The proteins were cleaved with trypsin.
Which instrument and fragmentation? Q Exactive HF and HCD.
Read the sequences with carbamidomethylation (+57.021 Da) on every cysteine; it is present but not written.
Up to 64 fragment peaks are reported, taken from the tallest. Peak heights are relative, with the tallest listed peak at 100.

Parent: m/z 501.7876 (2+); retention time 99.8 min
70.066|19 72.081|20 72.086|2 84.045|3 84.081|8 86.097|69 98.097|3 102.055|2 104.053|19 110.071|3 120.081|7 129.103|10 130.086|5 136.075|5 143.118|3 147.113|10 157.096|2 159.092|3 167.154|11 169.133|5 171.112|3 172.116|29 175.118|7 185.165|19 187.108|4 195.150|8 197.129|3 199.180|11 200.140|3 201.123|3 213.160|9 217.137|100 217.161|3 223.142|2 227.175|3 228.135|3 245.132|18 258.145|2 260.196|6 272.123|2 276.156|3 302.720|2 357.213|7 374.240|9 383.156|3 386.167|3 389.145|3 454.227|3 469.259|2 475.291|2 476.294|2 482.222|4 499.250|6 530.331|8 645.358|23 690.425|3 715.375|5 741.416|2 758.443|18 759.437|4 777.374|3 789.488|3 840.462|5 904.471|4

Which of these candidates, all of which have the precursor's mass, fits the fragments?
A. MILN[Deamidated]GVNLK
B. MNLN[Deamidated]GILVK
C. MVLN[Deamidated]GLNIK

A: MILN[Deamidated]GVNLK. b and y ions that find a matching peak: 7 for A, 1 for B and 3 for C.

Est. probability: 99%
Ions assigned: 147.11 [y1], 260.20 [y2], 374.24 [y3], 530.33 [y5], 645.36 [y6], 758.44 [y7], 245.13 [b2], 129.10 [y1-H2O], 130.09 [y1-NH3], 357.21 [y3-NH3], 741.42 [y7-NH3], 217.14 [a2], 157.10 [internal GV], 199.18 [internal IL-CO], 200.14 [internal NL-CO], 227.18 [internal IL], 228.14 [internal NL], 272.12 [internal N[Deamidated]GV], 386.17 [internal N[Deamidated]GVN], 72.08 [Imm-V], 84.08 [Imm-K-NH3], 86.10 [Imm-L/I], 104.05 [Imm-M]